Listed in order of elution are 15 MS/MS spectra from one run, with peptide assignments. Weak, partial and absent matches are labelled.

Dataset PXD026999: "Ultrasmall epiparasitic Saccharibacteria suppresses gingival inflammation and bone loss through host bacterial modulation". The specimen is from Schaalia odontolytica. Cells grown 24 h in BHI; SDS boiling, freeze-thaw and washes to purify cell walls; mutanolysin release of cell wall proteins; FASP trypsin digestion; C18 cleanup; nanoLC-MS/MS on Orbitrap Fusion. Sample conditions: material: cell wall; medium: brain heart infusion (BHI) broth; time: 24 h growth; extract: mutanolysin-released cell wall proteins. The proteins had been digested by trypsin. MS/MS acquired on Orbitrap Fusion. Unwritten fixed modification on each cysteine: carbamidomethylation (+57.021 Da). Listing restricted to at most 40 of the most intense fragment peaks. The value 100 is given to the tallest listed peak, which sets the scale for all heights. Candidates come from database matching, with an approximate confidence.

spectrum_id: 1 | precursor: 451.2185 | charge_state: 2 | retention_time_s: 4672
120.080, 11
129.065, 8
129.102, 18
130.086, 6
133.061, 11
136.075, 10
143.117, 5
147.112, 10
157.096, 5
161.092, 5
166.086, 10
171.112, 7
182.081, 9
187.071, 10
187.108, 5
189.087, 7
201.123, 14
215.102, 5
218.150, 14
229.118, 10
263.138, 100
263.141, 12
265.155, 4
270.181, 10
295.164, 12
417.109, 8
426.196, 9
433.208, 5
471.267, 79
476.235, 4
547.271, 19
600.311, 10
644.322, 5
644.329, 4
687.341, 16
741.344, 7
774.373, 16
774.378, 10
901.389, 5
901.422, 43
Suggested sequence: ADAPAAEEK
Confidence: probable, 90%
Calculated monoisotopic mass: 900.4189 Da
Error: +4.0 ppm
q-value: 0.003
Peak assignments: 129.102 y(1)-H2O, 130.086 y(1)-NH3, 147.112 y(1), 187.071 b(2), 426.196 b(5), 476.235 y(4), 547.271 y(5), 644.322 y(6), 901.422 precursor

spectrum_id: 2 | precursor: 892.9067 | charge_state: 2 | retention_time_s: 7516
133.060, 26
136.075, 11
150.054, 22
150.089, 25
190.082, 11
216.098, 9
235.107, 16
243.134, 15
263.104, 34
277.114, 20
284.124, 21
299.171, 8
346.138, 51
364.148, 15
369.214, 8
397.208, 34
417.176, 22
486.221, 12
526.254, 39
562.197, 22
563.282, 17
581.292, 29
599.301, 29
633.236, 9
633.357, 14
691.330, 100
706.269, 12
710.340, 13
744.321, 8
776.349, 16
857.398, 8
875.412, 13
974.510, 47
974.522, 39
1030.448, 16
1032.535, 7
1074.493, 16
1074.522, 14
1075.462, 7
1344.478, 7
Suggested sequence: DFTAPTLEGYDANLSGN
Confidence: uncertain, 45%
Other contenders: DFTAPTLEGYDANISGN [uncertain, 45%]
Mass alone cannot separate the I and L versions.
Peak assignments (first sequence): 133.060 y(1), 136.075 imm(Y), 190.082 y(2), 235.107 a(2), 263.104 b(2), 277.114 y(3), 299.171 internal-ANL, 346.138 b(3)-H2O, 364.148 b(3), 417.176 b(4)-H2O, 857.398 b(8)-H2O, 875.412 b(8)

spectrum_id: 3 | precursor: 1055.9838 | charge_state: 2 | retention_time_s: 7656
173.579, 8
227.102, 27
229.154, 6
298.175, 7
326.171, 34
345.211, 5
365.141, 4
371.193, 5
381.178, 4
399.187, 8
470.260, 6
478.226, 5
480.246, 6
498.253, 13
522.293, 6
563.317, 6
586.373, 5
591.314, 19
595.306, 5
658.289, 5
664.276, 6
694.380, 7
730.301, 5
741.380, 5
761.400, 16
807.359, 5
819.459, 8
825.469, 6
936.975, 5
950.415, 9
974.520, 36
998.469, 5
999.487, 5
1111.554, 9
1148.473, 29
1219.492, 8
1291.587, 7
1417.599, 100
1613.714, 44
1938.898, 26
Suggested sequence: TAPEVPVPTAPEEEGSEDEK
Confidence: probable, 90%
Calculated monoisotopic mass: 2109.9590 Da
Error: -2.8 ppm
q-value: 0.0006
Peak assignments: 227.102 internal-PE, 298.175 internal-VPT, 326.171 internal-PEV, 371.193 a(4), 381.178 b(4)-H2O, 399.187 b(4), 470.260 a(5), 480.246 b(5)-H2O, 498.253 b(5), 522.293 internal-PEVPV, 563.317 internal-PVPTAP, 595.306 b(6), 664.276 y(6), 694.380 b(7), 807.359 y(15)++, 1219.492 y(11), 1417.599 y(13), 1613.714 y(15), 1938.898 y(18)

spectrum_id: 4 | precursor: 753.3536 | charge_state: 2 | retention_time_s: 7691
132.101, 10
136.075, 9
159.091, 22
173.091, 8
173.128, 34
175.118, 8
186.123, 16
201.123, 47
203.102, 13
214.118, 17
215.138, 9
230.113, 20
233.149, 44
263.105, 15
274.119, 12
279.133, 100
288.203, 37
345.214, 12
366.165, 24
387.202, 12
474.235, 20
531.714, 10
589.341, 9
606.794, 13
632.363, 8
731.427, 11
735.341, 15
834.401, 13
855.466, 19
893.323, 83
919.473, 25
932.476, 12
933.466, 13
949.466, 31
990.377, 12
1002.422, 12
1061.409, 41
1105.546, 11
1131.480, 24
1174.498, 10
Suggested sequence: SLLGEGNEDSEAATL
Confidence: probable, 90%
Calculated monoisotopic mass: 1504.6893 Da
Error: +2.2 ppm
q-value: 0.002
Peak assignments: 132.101 y(1), 173.128 a(2), 201.123 b(2), 215.138 y(2)-H2O, 233.149 y(2), 1131.480 b(11), 1174.498 y(12)-H2O

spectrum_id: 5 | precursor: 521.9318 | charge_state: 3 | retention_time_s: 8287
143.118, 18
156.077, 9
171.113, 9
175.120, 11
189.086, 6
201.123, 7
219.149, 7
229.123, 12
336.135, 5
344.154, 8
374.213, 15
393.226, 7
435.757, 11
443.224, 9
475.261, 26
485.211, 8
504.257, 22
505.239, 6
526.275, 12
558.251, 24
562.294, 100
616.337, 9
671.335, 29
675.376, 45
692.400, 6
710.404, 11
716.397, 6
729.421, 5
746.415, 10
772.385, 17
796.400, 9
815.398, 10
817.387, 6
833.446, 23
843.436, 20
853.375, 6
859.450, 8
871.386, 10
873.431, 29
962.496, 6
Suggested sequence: STLNNAESALSTAQR at M+1
Confidence: secure, 98%
Calculated monoisotopic mass: 1561.7696 Da
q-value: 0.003
Peak assignments: 175.120 y(1), 189.086 b(2), 201.123 internal-LS, 374.213 y(3), 443.224 internal-TLNN, 475.261 y(4), 562.294 y(5), 675.376 y(6), 746.415 y(7), 833.446 y(8), 871.386 b(9)-NH3, 962.496 y(9)

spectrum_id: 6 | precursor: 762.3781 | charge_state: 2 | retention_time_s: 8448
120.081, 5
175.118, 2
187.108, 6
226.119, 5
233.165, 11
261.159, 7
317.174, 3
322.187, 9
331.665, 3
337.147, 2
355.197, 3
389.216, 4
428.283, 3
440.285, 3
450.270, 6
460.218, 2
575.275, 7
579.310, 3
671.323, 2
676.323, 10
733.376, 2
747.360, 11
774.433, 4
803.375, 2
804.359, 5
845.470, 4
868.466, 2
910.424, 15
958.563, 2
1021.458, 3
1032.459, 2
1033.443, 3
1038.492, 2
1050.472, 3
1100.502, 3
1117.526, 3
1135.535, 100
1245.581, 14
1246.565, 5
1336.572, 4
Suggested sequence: FLQPQYATGADANK
Confidence: secure, 99%
Calculated monoisotopic mass: 1522.7416 Da
Error: +0.0 ppm
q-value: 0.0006
Peak assignments: 120.081 imm(F), 226.119 internal-QP, 233.165 a(2), 261.159 b(2), 389.216 b(3), 460.218 internal-PQYA, 575.275 y(6), 676.323 y(7), 747.360 y(8), 910.424 y(9), 1021.458 y(10)-NH3, 1117.526 y(11)-H2O, 1135.535 y(11), 1245.581 b(12)-H2O, 1246.565 b(12)-NH3

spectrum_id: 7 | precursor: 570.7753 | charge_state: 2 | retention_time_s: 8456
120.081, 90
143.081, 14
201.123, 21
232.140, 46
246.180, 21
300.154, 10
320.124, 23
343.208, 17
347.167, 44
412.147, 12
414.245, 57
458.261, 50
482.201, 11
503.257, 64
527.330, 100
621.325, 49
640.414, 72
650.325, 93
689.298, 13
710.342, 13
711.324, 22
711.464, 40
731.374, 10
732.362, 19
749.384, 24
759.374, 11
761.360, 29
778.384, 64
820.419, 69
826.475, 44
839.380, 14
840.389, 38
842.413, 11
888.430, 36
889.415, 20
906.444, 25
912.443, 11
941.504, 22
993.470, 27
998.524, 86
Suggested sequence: FSQQFGVN(+0.98)GR
Confidence: secure, 99%
Calculated monoisotopic mass: 1139.5360 Da
Error: +0.1 ppm
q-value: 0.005
Peak assignments: 120.081 imm(F), 232.140 y(2), 347.167 y(3), 503.257 y(5), 650.325 y(6), 761.360 y(7)-NH3, 778.384 y(7), 889.415 y(8)-NH3, 906.444 y(8), 993.470 y(9)

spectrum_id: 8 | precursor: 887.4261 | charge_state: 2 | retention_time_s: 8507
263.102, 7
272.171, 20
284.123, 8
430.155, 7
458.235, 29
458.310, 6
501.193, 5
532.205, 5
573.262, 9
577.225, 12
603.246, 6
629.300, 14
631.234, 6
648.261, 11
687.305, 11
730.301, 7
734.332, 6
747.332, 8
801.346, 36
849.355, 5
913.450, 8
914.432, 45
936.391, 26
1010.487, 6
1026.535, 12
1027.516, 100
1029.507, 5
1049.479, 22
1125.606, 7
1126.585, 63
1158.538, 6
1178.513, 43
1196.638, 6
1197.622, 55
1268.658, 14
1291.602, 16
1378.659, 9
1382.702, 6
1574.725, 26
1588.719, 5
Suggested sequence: FDENAAVIINNN(+0.98)GEPR
Confidence: secure, 98%
Calculated monoisotopic mass: 1772.8329 Da
Error: +2.7 ppm
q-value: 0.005
Peak assignments: 263.102 b(2), 272.171 y(2), 284.123 internal-GEP, 430.155 internal-DENA, 458.235 y(4), 573.262 y(5), 577.225 b(5), 631.234 b(6)-NH3, 648.261 b(6), 687.305 y(6), 730.301 b(7)-NH3, 747.332 b(7), 801.346 y(7), 914.432 y(8), 1010.487 y(9)-NH3, 1027.516 y(9), 1126.585 y(10), 1197.622 y(11), 1268.658 y(12), 1382.702 y(13)

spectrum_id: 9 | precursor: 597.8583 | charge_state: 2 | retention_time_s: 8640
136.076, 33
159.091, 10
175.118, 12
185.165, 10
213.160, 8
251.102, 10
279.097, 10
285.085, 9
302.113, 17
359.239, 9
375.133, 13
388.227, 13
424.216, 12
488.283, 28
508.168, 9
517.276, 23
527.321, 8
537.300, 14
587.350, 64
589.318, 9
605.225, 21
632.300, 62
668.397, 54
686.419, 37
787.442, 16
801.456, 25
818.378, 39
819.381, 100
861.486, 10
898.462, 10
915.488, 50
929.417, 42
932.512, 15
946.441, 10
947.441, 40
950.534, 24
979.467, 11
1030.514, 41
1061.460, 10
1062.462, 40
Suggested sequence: LVSVQPPASALL
Confidence: favoured, 70%
Peak assignments: 185.165 a(2), 213.160 b(2), 527.321 b(5), 668.397 y(7), 861.486 b(9)-H2O, 932.512 b(10)-H2O, 950.534 b(10)

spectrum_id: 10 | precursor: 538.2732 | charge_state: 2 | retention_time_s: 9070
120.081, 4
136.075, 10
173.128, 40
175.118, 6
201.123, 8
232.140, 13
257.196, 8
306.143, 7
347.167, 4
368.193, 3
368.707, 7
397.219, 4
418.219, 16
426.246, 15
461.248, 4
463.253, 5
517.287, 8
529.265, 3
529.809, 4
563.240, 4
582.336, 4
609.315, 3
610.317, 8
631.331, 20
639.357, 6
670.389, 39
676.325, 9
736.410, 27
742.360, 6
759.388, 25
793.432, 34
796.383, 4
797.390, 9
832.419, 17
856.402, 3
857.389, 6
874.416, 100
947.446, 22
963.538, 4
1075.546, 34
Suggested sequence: KDGVITDDGR
Confidence: probable, 90%
Calculated monoisotopic mass: 1074.5306 Da
Error: +1.2 ppm
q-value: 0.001
Peak assignments: 175.118 y(1), 232.140 y(2), 347.167 y(3), 529.265 precursor-H2O++, 563.240 y(5), 676.325 y(6), 832.419 y(8), 947.446 y(9)

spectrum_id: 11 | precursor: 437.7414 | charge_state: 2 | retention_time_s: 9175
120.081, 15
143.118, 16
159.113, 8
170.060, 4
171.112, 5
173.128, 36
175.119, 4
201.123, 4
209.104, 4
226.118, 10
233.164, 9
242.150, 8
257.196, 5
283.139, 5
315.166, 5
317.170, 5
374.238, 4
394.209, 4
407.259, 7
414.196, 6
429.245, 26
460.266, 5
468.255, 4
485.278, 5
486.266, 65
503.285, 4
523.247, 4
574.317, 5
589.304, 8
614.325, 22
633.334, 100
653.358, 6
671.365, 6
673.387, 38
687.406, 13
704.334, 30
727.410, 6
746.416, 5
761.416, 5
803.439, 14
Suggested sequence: AGIFGPQGK
Confidence: secure, 99%
Calculated monoisotopic mass: 873.4709 Da
Error: -3.0 ppm
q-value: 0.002
Peak assignments: 120.081 imm(F), 143.118 internal-GI-CO, 171.112 internal-GI, 226.118 internal-PQ, 242.150 b(3), 283.139 internal-GPQ, 315.166 y(3)-NH3, 317.170 y(6)++, 429.245 y(4), 486.266 y(5), 633.334 y(6), 746.416 y(7), 803.439 y(8)

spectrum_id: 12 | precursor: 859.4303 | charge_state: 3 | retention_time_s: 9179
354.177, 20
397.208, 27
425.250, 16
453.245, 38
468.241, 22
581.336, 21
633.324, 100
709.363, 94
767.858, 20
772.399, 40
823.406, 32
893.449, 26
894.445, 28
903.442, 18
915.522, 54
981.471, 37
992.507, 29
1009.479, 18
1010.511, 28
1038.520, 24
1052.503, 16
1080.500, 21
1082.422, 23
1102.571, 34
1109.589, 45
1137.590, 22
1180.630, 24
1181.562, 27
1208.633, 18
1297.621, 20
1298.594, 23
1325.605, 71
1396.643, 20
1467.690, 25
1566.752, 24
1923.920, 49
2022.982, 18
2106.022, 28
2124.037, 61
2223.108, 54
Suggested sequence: GPAGAVTVGNSVVAAGST(+27.99)ASANPEAQHK
Confidence: favoured, 80%
Peak assignments: 354.177 b(5), 425.250 a(6), 453.245 b(6), 709.363 y(6), 823.406 y(7), 893.449 b(11)-H2O, 894.445 y(8), 981.471 y(9), 992.507 b(12)-H2O, 1052.503 y(10), 1109.589 b(13), 1180.630 b(14), 1181.562 y(11), 1325.605 y(13), 1396.643 y(14), 1467.690 y(15), 1566.752 y(16), 1923.920 y(20), 2022.982 y(21), 2106.022 y(22)-H2O, 2124.037 y(22), 2223.108 y(23)

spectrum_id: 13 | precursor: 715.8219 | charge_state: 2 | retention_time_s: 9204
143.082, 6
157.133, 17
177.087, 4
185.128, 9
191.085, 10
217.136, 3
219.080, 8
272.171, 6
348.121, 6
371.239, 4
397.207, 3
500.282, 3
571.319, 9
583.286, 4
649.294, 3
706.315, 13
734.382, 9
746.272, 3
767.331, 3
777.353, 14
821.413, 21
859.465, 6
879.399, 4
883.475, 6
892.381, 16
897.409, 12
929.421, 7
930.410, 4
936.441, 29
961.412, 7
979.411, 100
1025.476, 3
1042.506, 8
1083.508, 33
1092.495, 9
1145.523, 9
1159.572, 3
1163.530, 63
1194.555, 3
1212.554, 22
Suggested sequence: SMEFDSYAEVPR
Confidence: probable, 90%
Calculated monoisotopic mass: 1429.6184 Da
Error: +7.6 ppm
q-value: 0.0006
Peak assignments: 191.085 a(2), 219.080 b(2), 272.171 y(2), 348.121 b(3), 371.239 y(3), 397.207 internal-AEVP, 500.282 y(4), 571.319 y(5), 734.382 y(6), 821.413 y(7), 936.441 y(8), 1083.508 y(9), 1212.554 y(10)

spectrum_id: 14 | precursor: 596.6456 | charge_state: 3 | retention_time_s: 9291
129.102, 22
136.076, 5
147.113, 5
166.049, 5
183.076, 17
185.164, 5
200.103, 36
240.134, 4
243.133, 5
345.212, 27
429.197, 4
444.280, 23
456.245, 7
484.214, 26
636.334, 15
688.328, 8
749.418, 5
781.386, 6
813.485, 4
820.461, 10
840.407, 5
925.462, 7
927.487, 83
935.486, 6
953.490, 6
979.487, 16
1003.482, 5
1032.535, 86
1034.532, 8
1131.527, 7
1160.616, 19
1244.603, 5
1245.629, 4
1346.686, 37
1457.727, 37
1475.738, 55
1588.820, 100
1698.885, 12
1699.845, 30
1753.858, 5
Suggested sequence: AQIEGEKPDAIYQPTK
Confidence: secure, 99%
Calculated monoisotopic mass: 1786.9101 Da
Error: +2.7 ppm
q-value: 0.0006
Peak assignments: 129.102 y(1)-H2O, 136.076 imm(Y), 147.113 y(1), 183.076 b(2)-NH3, 200.103 b(2), 243.133 internal-IE, 345.212 y(3), 429.197 internal-IEGE, 456.245 y(4)-NH3, 636.334 y(5), 688.328 internal-PDAIYQ, 749.418 y(6), 820.461 y(7), 935.486 y(8), 1032.535 y(9), 1346.686 y(12), 1457.727 y(13)-H2O, 1475.738 y(13), 1588.820 y(14), 1699.845 y(15)-NH3

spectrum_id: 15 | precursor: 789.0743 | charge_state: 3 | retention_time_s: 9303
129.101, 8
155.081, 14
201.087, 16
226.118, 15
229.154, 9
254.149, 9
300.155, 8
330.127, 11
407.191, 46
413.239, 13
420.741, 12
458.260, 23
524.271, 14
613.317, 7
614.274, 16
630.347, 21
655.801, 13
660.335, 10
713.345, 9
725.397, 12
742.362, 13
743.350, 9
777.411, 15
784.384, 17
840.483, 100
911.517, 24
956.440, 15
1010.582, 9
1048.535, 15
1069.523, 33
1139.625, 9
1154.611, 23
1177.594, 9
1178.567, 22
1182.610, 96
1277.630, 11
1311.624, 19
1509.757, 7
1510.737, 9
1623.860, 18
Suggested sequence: ALEQNRDEIIPTEPVPGVPGAY
Confidence: probable, 90%
Calculated monoisotopic mass: 2364.1961 Da
Error: +2.1 ppm
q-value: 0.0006
Peak assignments: 226.118 internal-PGA, 254.149 internal-VPG, 407.191 y(4), 524.271 internal-PTEPV, 660.335 y(7), 956.440 b(8), 1048.535 b(20)-NH3++, 1069.523 b(9), 1154.611 a(10), 1182.610 b(10), 1509.757 b(13)